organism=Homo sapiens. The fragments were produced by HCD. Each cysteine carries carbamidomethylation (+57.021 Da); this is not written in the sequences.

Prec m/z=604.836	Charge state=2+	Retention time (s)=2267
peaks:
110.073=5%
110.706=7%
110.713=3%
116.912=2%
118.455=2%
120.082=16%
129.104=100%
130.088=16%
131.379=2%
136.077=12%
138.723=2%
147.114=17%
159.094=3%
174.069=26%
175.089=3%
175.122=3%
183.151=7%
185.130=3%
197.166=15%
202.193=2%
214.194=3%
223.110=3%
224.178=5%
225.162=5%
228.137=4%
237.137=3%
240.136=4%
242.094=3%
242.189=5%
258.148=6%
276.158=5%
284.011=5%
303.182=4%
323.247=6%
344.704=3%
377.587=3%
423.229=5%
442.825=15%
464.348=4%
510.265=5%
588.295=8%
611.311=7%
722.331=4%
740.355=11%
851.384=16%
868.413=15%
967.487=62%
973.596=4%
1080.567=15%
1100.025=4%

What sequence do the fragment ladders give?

The 2+ precursor at m/z 604.836 corresponds to a neutral mass of 1207.657 Da.

Reading the y ions from the C-terminus, with water plus a proton (19.018) as the start:
y1 147.114: +128.096 = K
y2 276.158: +129.044 = E
y3 423.229: +147.071 = F
y4 510.265: +87.036 = S
y5 611.311: +101.046 = T
y6 740.355: +129.044 = E
y7 868.413: +128.058 = Q
y8 967.487: +99.074 = V
y9 1080.567: +113.080 = L/I
Final y -> MH+: 128.10 = K

Peptide match KIVQETSFEK; calc. mass 1207.645 Da. Note that the steps do not separate L from I.

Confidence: 99%
Matched peaks:
y1-H2O	129.104
y8	967.487
y1	147.114
F immonium	120.082
y1-NH3	130.088
y7-NH3	851.384
y7	868.413
y9	1080.567
y6	740.355
y5	611.311
y2-H2O	258.148
b3-H2O	323.247
b2-H2O	224.178
b2	242.189
y2	276.158
b2-NH3	225.162
y4	510.265
y3	423.229
VQ internal	228.137
a2	214.194